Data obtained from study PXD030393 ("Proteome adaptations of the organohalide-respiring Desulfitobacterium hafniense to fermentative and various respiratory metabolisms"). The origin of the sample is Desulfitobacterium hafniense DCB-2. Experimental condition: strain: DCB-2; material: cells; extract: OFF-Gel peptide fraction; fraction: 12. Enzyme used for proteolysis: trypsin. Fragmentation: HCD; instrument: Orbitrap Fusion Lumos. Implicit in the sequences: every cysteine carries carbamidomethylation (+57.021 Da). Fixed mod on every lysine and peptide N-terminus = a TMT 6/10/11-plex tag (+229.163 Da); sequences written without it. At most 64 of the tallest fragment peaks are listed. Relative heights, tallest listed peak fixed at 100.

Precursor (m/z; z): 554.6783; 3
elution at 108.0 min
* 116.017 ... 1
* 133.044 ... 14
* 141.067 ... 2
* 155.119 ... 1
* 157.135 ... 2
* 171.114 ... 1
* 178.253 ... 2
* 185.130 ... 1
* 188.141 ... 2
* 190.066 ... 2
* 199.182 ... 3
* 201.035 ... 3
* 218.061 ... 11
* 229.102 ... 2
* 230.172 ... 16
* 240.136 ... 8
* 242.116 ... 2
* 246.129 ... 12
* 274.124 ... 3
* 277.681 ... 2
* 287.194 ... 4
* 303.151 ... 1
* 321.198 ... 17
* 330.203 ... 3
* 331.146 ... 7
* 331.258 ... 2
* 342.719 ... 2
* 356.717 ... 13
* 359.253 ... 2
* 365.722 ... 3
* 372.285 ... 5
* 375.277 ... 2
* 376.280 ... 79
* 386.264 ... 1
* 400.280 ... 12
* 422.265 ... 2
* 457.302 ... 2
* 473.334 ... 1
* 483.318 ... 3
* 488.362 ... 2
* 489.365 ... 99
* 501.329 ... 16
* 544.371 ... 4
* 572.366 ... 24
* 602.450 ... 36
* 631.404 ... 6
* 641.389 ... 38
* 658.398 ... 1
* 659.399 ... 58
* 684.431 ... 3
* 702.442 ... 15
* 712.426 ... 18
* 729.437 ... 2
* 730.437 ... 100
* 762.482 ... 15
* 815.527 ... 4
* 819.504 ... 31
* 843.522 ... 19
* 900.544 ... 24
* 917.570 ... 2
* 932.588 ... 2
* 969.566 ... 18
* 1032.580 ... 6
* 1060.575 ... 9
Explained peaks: imm C(cam) (133.04); int. AL-CO (157.14); int. LG (171.11); int. AL (185.13); int. GC-CO (190.07); int. GC (218.06); whole tag (230.17); int. CL-CO (246.13); int. CL (274.12); b1 (287.19); int. LGC (331.15); y1-NH3 (359.25); a2 (372.29); y1 (376.28); b2 (400.28); a3 (473.33); b3-H2O (483.32); y2 (489.37); b3 (501.33); a4 (544.37); b4 (572.37); y3 (602.45); a5 (631.40); b5-H2O (641.39); b5 (659.40); a6 (702.44); b6-H2O (712.43); b6 (730.44); y4 (762.48); a7 (815.53); y5 (819.50); b7 (843.52); b8 (900.54); y6 (932.59); a9 (1032.58); b9 (1060.58)
Putative peptide: GITASALGCLLK
Est. probability: 0.99
Not ruled out: none in contention
Chemical formula: C68[13C]8H134N16[15N]2O20S; Calculated mass: 1660.9952 Da; Explained intensity: 87%; Protein: CTP synthase (pyrG, Q24MK9); Protein positions: 18-29; Protein's organism: Desulfitobacterium hafniense; Residues whose order the peaks leave open: none